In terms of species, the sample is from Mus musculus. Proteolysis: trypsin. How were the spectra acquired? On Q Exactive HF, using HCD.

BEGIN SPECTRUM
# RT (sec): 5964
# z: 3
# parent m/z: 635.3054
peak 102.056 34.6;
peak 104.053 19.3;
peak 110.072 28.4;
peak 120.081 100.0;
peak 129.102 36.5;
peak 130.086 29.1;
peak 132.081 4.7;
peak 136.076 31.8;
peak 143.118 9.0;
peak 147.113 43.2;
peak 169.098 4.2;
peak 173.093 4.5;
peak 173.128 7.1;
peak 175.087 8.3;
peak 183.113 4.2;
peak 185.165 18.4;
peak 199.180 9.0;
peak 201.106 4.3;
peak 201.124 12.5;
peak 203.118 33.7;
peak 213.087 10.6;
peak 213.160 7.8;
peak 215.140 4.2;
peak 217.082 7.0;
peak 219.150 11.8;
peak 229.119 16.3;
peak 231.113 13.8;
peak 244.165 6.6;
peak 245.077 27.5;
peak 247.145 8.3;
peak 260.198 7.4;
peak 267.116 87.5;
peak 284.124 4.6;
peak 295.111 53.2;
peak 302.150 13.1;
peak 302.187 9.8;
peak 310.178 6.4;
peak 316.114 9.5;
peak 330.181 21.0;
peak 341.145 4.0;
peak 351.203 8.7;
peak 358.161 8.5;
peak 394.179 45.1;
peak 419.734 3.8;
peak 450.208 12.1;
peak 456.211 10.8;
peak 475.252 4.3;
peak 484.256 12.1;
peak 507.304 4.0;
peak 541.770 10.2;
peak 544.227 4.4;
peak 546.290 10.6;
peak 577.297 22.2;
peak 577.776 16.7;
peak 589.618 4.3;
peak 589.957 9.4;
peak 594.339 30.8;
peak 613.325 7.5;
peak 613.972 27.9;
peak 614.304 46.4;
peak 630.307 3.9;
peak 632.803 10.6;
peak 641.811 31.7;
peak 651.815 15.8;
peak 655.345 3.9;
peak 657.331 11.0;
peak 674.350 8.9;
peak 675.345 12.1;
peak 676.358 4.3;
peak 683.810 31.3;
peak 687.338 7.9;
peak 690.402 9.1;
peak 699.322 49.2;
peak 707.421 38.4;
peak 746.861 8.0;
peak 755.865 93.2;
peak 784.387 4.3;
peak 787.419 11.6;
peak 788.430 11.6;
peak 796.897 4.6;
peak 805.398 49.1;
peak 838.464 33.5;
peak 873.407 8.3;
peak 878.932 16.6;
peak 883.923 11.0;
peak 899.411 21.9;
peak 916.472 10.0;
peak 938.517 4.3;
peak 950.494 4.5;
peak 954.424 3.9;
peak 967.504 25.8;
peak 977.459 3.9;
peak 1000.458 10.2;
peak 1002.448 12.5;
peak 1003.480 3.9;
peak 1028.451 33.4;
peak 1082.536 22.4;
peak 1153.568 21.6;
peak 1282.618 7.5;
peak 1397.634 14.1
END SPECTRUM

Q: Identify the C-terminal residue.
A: The residue is lysine (K).

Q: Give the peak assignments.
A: 102.056 = E immonium, 104.053 = M immonium, 120.081 = F immonium, 129.102 = y1-H2O, 130.086 = y1-NH3, 147.113 = y1, 173.128 = int. LS-CO, 183.113 = int. LS-H2O, 185.165 = int. VL-CO, 201.124 = int. LS, 213.160 = int. VL, 217.082 = int. DE-CO, 219.150 = int. FV-CO, 229.119 = int. LD, 231.113 = b2-CH4SO, 245.077 = int. DE, 247.145 = int. FV, 267.116 = a2, 295.111 = b2, 316.114 = int. DEA, 330.181 = b3-CH4SO, 351.203 = y3, 358.161 = int. LDE, 394.179 = b3, 419.734 = y7++, 475.252 = y8-H2O++, 484.256 = y8++, 507.304 = y4, 541.770 = y9++, 594.339 = y5, 613.972 = p-CH4SO+++, 614.304 = p-CH4SO+++ iso1, 632.803 = y11-H2O++, 641.811 = y11++, 687.338 = b6-CH4SO, 699.322 = y12++, 707.421 = y6, 746.861 = y13-H2O++, 755.865 = y13++, 805.398 = y14++, 838.464 = y7, 878.932 = y15++, 967.504 = y8, 1002.448 = b9-CH4SO, 1082.536 = y9, 1153.568 = y10, 1282.618 = y11, 1397.634 = y12

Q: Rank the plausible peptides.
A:
1. M[+15.9949]FVLDEADEMLSRGFK - 0.99

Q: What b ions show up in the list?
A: b2 and b3.

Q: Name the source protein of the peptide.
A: Eukaryotic initiation factor 4A-I (Eif4a1, P60843), residues 178 to 193 (not unique: other genes encoding it, 1).